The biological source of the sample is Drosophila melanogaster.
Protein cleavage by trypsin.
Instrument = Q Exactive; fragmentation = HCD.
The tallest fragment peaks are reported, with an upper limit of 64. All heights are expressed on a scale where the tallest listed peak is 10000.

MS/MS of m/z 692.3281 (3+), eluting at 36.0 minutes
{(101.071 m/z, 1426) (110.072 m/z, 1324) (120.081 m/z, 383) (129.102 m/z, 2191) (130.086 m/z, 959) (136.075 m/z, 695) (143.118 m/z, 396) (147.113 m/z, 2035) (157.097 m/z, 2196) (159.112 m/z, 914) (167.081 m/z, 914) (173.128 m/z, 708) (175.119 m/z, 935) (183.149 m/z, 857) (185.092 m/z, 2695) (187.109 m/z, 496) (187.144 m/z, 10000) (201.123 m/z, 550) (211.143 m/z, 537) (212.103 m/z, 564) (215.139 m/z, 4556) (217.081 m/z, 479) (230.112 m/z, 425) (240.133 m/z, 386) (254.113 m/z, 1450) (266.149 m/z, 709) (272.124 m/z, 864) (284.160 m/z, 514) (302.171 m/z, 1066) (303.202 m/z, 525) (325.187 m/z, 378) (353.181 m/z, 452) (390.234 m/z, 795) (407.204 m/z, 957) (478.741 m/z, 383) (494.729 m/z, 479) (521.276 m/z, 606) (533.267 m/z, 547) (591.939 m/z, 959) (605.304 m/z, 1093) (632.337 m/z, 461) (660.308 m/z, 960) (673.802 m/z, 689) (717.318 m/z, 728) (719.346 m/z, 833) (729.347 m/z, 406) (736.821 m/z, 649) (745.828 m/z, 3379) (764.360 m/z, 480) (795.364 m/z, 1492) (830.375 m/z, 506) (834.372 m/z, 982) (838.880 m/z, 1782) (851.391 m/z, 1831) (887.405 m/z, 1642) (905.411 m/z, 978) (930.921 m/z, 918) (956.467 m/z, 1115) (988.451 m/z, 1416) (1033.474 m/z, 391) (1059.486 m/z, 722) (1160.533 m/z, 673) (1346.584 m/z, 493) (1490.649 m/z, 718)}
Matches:
  TLSPSVGSGETAHSNEMSGVK 99%
Mods: none; Molecular formula: C84H139N25O34S; Calculated monoisotopic mass: 2073.9637 Da; Error: -0.6 ppm; Neutral mass: 2073.962 Da
Explained peaks:
{(101.071 m/z, 1426)(unknown) (110.072 m/z, 1324)(H immonium) (120.081 m/z, 383)(unknown) (129.102 m/z, 2191)(y(1)-H2O) (130.086 m/z, 959)(y(1)-NH3) (136.075 m/z, 695)(unknown) (143.118 m/z, 396)(unknown) (147.113 m/z, 2035)(y(1)) (157.097 m/z, 2196)(internal-VG) (159.112 m/z, 914)(unknown) (167.081 m/z, 914)(internal-SP-H2O) (173.128 m/z, 708)(internal-LS-CO) (175.119 m/z, 935)(unknown) (183.149 m/z, 857)(unknown) (185.092 m/z, 2695)(internal-SP) (187.109 m/z, 496)(y(4)-NH3++) (187.144 m/z, 10000)(a(2)) (201.123 m/z, 550)(internal-LS) (211.143 m/z, 537)(unknown) (212.103 m/z, 564)(unknown) (215.139 m/z, 4556)(b(2)) (217.081 m/z, 479)(unknown) (230.112 m/z, 425)(unknown) (240.133 m/z, 386)(unknown) (254.113 m/z, 1450)(internal-SPS-H2O) (266.149 m/z, 709)(unknown) (272.124 m/z, 864)(internal-SPS) (284.160 m/z, 514)(b(3)-H2O) (302.171 m/z, 1066)(b(3)) (303.202 m/z, 525)(y(3)) (325.187 m/z, 378)(unknown) (353.181 m/z, 452)(unknown) (390.234 m/z, 795)(y(4)) (407.204 m/z, 957)(unknown) (478.741 m/z, 383)(unknown) (494.729 m/z, 479)(y(9)++) (521.276 m/z, 606)(y(5)) (533.267 m/z, 547)(unknown) (591.939 m/z, 959)(y(18)+++) (605.304 m/z, 1093)(unknown) (632.337 m/z, 461)(unknown) (660.308 m/z, 960)(unknown) (673.802 m/z, 689)(y(13)++) (717.318 m/z, 728)(y(14)++) (719.346 m/z, 833)(unknown) (729.347 m/z, 406)(unknown) (736.821 m/z, 649)(y(15)-H2O++) (745.828 m/z, 3379)(y(15)++) (764.360 m/z, 480)(y(7)) (795.364 m/z, 1492)(y(16)++) (830.375 m/z, 506)(unknown) (834.372 m/z, 982)(y(8)-NH3) (838.880 m/z, 1782)(y(17)++) (851.391 m/z, 1831)(y(8)) (887.405 m/z, 1642)(y(18)++) (905.411 m/z, 978)(unknown) (930.921 m/z, 918)(y(19)++) (956.467 m/z, 1115)(unknown) (988.451 m/z, 1416)(y(9)) (1033.474 m/z, 391)(unknown) (1059.486 m/z, 722)(y(10)) (1160.533 m/z, 673)(y(11)) (1346.584 m/z, 493)(unknown) (1490.649 m/z, 718)(y(15))}